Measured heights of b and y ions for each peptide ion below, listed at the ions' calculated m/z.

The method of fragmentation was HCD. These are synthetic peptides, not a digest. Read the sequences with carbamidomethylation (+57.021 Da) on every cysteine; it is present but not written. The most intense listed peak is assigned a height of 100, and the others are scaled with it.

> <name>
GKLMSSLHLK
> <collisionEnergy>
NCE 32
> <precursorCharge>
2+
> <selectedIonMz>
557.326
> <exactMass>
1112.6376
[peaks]
147.113,27 y1
186.124,98 b2
260.197,17 y2
299.208,37 b3
397.256,24 y3
427.731,18 b8^2
430.248,10 b4
464.768,3 y8^2
484.273,4 b9^2
510.340,7 y4
517.280,3 b5
528.815,10 y9^2
597.372,12 y5
604.312,2 b6
684.404,61 y6
717.396,5 b7
815.444,92 y7
854.455,16 b8
928.528,100 y8
967.539,6 b9

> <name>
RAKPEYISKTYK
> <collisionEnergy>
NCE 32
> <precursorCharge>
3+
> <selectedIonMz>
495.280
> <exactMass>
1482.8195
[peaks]
147.113,48 y1
227.150,10 b4^2
228.146,16 b2
291.672,16 b5^2
310.176,32 y2
313.679,3 y5^2
356.240,42 b3
370.221,6 y6^2
373.203,50 b6^2
411.224,30 y3
429.745,13 b7^2
451.753,4 y7^2
473.261,9 b8^2
537.309,23 b9^2
539.319,10 y4
564.800,8 y9^2
582.336,44 b5
587.833,36 b10^2
626.351,100 y5
669.364,14 b11^2
739.435,55 y6
745.399,33 b6
858.483,17 b7
902.498,38 y7
945.515,11 b8
1031.541,8 y8
1073.610,6 b9
1128.594,5 y9

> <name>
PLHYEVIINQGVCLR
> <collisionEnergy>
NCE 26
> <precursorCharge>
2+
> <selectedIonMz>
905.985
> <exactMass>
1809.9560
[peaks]
175.119,4 y1
348.203,28 b3
448.234,9 y3
483.276,6 b8^2
511.266,14 b4
547.302,2 y4
604.324,14 y5
640.309,24 b5
732.382,11 y6
739.377,36 b6
800.917,100 y13^2
846.425,35 y7
852.461,24 b7
857.459,8 y14^2
959.509,40 y8
965.545,14 b8
1072.593,51 y9
1079.588,5 b9
1171.662,26 y10
1207.647,7 b10
1264.668,2 b11
1300.704,41 y11
1363.737,5 b12
1463.767,57 y12
1600.826,4 y13

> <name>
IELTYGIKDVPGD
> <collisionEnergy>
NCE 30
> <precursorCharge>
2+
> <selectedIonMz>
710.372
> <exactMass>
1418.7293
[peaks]
243.134,64 b2
288.119,100 y3
356.218,11 b3
387.187,2 y4
457.266,7 b4
620.329,1 b5
630.309,10 y6
677.350,9 b6
743.393,3 y7
790.435,3 b7
800.415,16 y8
963.478,14 y9
1033.556,18 b9
1064.526,11 y10
1132.625,24 b10
1177.610,9 y11
1306.652,1 y12

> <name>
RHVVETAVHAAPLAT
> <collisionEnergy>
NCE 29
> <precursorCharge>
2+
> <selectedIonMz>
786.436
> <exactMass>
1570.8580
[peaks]
191.103,2 y2
304.187,2 y3
397.219,2 b7^2
401.239,38 y4
446.754,2 b8^2
472.277,9 y5
492.304,2 b4
515.283,53 b9^2
550.802,69 b10^2
586.320,100 b11^2
621.347,3 b5
634.847,11 b12^2
680.373,6 y7
691.389,30 b13^2
726.907,23 b14^2
793.432,5 b7
892.500,31 b8
1029.559,12 b9
1100.596,14 b10
1171.633,46 b11

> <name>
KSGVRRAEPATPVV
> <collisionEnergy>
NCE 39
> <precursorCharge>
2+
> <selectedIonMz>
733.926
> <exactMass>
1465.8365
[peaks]
118.086,3 y1
216.134,4 b2
217.155,29 y2
314.207,100 y3
372.224,1 b4
378.235,4 b7^2
415.255,16 y4
442.757,81 b8^2
491.283,14 b9^2
526.802,23 b10^2
528.325,12 b5
548.317,3 y10^2
577.325,23 b11^2
583.345,13 y6
625.852,23 b12^2
626.362,16 y12^2
669.878,9 y13^2
675.386,39 b13^2
755.464,12 b7
884.506,17 b8
939.526,7 y9
1052.596,3 b10

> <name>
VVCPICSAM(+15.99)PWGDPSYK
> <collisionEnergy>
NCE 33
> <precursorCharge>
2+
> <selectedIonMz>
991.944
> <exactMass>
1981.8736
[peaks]
147.113,5 y1
199.144,18 b2
310.176,11 y2
359.175,32 b3
397.208,5 y3
494.261,100 y4
569.312,4 b5
609.288,6 y5
666.309,16 y6
707.792,2 y12^2
764.334,2 y13^2
812.860,14 y14^2
852.389,7 y7
887.411,3 b8
892.876,16 y15^2
949.441,72 y8
1034.447,4 b9
1096.477,8 y9
1167.514,7 y10
1254.546,15 y11
1414.577,21 y12
1527.661,2 y13
1624.713,19 y14
1784.744,1 y15

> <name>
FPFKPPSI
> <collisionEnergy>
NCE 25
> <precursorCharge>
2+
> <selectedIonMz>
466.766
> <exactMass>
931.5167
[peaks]
132.102,2 y1
245.128,8 b2
393.231,100 y7^2
401.218,2 b7^2
413.239,19 y4
541.334,7 y5
688.403,21 y6
785.456,10 y7
801.429,1 b7

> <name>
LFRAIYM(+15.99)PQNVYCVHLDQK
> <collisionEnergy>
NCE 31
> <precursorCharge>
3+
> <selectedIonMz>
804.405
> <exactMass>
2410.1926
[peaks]
147.113,12 y1
261.160,2 b2
275.171,16 y2
382.726,2 b6^2
390.198,15 y3
417.261,2 b3
450.224,2 y7^2
456.244,12 b7^2
503.282,14 y4
531.755,8 y8^2
568.800,2 b9^2
581.290,7 y9^2
601.382,20 b5
625.821,13 b10^2
638.311,2 y10^2
640.341,28 y5
675.355,18 b11^2
739.410,13 y6
750.867,16 y12^2
764.445,43 b6
836.902,2 b13^2
886.437,3 b14^2
899.440,27 y7
911.481,100 b7
1062.504,54 y8
1069.021,5 b17^2
1136.592,6 b9
1161.572,13 y9
1250.635,3 b10
1275.615,21 y10
1500.726,5 y12

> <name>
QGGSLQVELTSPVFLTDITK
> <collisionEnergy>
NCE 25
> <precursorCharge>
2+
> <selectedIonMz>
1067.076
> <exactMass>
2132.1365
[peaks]
147.113,2 y1
248.160,12 y2
330.141,10 b4
361.245,5 y3
443.225,22 b5
476.271,12 y4
571.283,24 b6
577.319,19 y5
670.352,31 b7
690.403,16 y6
799.394,26 b8
837.472,22 y7
902.509,2 y16^2
912.479,22 b9
974.536,2 y18^2
1013.526,17 b10
1033.593,72 y9
1100.558,16 b11
1120.625,78 y10
1221.672,78 y11
1296.679,7 b13
1334.757,62 y12
1463.799,100 y13
1562.868,48 y14
1690.926,21 y15

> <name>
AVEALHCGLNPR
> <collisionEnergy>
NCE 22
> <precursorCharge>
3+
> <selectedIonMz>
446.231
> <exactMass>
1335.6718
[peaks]
171.113,14 b2
272.172,2 y2
300.155,1 b3
386.215,1 y3
427.208,7 y7^2
483.751,5 y8^2
519.269,14 y9^2
556.320,2 y5
583.790,100 y10^2
633.325,7 y11^2
716.351,4 y6
853.410,1 y7